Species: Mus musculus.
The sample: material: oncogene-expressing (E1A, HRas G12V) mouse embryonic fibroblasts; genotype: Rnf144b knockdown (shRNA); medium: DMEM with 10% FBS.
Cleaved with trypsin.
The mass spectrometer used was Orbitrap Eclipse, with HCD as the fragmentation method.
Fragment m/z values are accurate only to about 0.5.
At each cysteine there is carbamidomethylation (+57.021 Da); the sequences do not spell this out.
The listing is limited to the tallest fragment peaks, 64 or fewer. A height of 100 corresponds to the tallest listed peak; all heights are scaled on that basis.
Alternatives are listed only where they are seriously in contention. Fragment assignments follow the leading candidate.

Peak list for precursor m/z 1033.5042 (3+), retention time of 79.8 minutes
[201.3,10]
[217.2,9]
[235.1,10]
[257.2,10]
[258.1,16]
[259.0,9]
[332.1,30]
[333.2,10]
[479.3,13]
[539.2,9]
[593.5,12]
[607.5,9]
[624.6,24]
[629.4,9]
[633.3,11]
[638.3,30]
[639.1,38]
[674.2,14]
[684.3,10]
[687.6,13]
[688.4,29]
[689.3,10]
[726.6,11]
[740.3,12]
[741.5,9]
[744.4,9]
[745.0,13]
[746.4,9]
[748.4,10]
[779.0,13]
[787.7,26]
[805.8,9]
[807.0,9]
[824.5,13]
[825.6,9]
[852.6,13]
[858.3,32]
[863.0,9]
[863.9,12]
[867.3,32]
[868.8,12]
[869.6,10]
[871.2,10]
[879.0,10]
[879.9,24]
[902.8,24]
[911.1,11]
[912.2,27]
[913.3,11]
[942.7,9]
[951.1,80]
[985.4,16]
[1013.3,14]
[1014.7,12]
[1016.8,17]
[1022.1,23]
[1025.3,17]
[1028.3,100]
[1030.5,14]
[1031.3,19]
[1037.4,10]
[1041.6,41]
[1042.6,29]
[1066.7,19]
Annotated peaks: 332.1 = y3, 479.3 = y4, 740.3 = y6, 863.0 = y14++, 684.3 = b6, 1041.6 = b9, 638.3 = b11++, 824.5 = b14++, 1030.5 = b17++, 1042.6 = b9 isotope
Putative IDs:
#1 EVLADRPLFPHVLCHN[Deamidated]CAVEFNFGQK (confidence 40%)